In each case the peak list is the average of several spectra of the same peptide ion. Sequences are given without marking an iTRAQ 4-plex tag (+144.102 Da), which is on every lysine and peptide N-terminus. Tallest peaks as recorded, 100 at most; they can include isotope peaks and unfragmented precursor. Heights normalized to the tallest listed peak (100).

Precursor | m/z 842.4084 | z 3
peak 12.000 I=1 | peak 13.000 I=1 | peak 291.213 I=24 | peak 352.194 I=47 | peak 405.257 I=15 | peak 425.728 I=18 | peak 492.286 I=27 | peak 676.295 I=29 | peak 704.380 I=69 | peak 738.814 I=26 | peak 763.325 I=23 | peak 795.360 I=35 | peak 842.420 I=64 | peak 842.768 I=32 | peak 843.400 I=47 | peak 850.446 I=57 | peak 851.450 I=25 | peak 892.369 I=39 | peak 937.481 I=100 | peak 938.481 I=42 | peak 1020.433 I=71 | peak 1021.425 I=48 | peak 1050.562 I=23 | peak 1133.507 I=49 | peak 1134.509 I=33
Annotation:
291.21  y1
405.26  y2
492.29  y3
352.19  y5^2+
850.45  y6
425.73  y6^2+
937.48  y7
1050.56  y8
676.30  b5
763.33  b6
892.37  b7
1020.43  b8
1133.51  b9
851.45  y6 M+1
938.48  y7 M+1
1021.43  b8 M+1
1134.51  b9 M+1
Proposed peptide: NTSNDSEQINNNLSFPNSNK (prob. 0.99)
Modified residues: only the fixed ones | Molecular formula: C98[13C]6H165N31[15N]2O40 | Matched intensity: 71%

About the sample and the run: The sample was sourced from Plasmodium falciparum. Fragmentation | HCD.